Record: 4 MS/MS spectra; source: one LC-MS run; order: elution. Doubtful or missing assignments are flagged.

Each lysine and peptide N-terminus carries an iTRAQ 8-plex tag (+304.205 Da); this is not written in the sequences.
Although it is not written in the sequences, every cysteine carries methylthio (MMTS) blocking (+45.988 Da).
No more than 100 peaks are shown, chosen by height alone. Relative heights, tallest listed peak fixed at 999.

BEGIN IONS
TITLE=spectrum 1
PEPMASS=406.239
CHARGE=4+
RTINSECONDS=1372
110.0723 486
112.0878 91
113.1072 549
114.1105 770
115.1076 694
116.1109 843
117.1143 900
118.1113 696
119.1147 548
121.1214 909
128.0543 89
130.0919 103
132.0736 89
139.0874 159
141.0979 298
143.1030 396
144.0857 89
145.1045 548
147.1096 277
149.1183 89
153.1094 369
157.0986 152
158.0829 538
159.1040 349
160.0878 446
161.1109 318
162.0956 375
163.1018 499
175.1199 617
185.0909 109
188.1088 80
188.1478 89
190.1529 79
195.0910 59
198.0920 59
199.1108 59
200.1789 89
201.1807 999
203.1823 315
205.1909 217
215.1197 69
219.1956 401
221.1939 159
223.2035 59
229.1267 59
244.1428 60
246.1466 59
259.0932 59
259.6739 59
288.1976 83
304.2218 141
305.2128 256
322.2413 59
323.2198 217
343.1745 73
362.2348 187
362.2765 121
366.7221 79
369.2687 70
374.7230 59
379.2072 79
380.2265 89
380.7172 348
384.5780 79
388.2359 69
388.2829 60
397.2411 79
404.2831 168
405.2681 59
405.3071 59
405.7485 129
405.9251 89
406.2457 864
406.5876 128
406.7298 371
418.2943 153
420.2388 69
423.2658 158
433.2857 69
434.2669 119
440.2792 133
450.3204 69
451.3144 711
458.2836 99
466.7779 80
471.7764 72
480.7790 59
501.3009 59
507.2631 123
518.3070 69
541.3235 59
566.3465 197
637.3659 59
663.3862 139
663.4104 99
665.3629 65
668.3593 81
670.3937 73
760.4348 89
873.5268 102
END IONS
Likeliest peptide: unknown

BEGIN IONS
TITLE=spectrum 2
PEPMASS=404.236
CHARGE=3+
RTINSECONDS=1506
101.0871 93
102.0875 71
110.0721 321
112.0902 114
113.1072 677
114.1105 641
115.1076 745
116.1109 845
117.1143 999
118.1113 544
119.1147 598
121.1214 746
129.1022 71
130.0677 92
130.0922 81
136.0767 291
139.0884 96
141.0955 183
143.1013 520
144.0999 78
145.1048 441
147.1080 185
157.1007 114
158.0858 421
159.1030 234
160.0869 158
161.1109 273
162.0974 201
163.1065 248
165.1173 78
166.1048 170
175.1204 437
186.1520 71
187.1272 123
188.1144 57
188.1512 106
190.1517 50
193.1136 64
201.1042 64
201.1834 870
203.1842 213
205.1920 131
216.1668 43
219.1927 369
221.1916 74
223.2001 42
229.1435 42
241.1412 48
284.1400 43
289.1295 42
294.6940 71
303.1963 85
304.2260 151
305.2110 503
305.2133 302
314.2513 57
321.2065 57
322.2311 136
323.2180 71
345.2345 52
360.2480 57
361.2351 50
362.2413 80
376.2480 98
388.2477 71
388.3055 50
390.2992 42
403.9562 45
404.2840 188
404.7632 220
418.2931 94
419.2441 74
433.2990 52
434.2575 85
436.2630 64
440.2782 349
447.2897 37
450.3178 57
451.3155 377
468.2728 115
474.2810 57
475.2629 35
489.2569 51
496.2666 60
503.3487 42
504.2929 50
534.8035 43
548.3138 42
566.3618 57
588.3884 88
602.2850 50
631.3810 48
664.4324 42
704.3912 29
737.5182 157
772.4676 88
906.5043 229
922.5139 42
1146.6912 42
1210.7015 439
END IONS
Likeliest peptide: unassigned

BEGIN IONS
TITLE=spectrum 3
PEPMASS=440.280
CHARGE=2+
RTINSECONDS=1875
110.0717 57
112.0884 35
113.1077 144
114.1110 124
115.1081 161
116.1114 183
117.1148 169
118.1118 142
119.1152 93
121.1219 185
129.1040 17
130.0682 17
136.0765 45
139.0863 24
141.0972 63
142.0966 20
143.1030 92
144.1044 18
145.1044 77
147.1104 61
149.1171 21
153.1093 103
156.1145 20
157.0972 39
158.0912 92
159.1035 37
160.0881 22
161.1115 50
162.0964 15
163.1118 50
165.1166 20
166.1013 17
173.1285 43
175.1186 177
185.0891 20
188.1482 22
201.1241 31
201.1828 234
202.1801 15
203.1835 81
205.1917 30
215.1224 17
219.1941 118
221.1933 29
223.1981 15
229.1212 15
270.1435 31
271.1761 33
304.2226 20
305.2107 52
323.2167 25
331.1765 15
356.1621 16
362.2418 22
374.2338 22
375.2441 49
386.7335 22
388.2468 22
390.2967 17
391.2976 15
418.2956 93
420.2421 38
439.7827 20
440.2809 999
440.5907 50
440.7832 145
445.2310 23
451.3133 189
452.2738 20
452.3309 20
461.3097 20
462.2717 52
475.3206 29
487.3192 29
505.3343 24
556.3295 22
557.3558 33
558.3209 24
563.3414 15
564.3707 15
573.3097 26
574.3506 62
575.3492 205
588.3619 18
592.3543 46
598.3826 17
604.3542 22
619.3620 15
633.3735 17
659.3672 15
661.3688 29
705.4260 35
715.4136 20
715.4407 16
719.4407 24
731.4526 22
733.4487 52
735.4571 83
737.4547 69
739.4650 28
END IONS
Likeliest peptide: no reliable match

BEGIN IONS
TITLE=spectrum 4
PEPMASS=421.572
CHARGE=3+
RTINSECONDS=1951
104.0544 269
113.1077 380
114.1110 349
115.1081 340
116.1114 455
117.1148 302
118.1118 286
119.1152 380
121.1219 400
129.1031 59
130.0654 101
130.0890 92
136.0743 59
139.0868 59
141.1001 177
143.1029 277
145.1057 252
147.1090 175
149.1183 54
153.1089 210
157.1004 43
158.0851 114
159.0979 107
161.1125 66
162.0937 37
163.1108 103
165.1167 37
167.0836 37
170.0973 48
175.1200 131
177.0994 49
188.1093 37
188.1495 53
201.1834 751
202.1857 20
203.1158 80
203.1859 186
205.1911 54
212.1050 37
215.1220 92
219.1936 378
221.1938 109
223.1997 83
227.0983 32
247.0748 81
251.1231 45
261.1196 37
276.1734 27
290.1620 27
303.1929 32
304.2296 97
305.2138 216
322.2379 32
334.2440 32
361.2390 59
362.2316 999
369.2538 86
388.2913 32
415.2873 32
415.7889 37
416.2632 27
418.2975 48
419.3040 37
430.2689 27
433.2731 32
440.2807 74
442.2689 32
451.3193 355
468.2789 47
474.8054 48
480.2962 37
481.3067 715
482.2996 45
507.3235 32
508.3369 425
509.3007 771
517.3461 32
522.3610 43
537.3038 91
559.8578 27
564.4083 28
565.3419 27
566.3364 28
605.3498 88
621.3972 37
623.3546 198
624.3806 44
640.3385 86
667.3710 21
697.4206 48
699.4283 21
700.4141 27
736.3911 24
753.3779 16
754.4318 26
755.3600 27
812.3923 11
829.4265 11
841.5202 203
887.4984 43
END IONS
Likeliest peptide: none found

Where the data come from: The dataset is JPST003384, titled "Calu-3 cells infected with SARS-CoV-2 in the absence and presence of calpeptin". Species of origin: Homo sapiens. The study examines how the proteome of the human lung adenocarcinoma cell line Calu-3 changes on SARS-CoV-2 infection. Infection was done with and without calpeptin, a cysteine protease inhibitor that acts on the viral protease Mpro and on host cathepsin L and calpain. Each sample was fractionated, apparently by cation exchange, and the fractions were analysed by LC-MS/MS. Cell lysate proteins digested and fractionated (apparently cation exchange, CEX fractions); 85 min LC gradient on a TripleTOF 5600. Protease for the digest: trypsin. The experiment used TripleTOF 5600 as its mass spectrometer.